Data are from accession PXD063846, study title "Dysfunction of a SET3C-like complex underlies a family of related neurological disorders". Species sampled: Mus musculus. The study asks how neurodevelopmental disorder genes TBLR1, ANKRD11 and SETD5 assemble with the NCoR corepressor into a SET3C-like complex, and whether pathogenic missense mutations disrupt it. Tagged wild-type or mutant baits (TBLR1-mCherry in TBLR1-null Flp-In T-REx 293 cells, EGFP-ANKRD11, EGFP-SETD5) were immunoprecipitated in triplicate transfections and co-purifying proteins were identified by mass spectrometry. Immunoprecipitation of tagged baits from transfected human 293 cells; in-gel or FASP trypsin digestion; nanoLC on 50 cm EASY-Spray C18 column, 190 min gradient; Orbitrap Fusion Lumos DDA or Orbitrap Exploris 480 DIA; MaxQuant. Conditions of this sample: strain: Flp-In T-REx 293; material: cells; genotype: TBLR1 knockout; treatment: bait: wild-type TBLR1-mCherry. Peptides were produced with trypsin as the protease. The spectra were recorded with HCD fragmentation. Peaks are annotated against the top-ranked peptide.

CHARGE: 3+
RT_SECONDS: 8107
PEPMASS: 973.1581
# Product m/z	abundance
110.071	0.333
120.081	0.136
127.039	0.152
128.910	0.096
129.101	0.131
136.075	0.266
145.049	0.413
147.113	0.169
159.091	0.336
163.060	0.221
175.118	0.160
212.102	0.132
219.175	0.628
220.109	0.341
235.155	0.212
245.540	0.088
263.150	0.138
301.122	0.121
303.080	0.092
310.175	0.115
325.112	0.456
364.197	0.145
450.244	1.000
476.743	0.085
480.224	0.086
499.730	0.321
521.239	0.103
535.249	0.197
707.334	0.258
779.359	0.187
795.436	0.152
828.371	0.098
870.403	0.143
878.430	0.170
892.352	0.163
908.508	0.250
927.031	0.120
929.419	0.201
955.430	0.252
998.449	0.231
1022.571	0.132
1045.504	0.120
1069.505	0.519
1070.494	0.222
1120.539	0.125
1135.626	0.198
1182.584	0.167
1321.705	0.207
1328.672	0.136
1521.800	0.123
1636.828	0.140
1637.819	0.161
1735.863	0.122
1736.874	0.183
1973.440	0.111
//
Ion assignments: 147.113 -> y1 +K, 795.436 -> y6, 908.508 -> y7 +L, 1135.626 -> y9 +NI, 1321.705 -> y10 +W, 1521.800 -> y12 +AE, 1636.828 -> y13 +D, 1735.863 -> y14 +V, 263.150 -> b2 +(+26)-VH, 364.197 -> b3 +T, 707.334 -> b6 +VED, 870.403 -> b7 +Y, 998.449 -> b8 +Q, 499.730 -> b8^2+, 1069.505 -> b9 +A, 535.249 -> b9^2+, 1182.584 -> b10 +I, 129.101 -> y1-18, 235.155 -> a2, 110.071 -> Imm-H, 136.075 -> Imm-Y, 159.091 -> Imm-W, 1637.819 -> y13 iso1, 1736.874 -> y14 iso1
Leading candidate: (+26)-VHTVEDYQAIVDAEWNILYDKLEK
P(correct): 80%
Next best: none of these (20%)
Observed mass: 2916.452 Da